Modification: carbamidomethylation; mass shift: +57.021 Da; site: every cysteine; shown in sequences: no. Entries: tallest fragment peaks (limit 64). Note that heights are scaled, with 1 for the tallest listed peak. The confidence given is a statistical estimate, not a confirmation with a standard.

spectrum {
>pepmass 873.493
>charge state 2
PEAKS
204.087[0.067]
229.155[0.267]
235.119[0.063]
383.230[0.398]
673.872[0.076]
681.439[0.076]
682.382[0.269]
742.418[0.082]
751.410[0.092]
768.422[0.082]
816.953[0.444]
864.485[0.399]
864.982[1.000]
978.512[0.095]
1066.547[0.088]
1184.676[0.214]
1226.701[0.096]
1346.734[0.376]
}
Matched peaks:
229.16,y2 +PL
383.23,y4 +PG
978.51,y10
816.95,y16++
681.44,b6
1226.70,b12
682.38,b13++ +H
751.41,y15-H2O++
1346.73,b13-NH3
673.87,b13-NH3++
864.98,prec-NH3++
235.12,int HP
Suggested sequence: IIQGLRSGGTSRHPGPL
Probability: 0.90
Monoisotopic mass: 1744.9696 Da | Intensity explained: 78% | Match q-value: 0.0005

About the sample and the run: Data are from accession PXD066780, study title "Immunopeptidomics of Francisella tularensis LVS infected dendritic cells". The workflow contained no protease digestion step. Mass spectrometer: Q Exactive.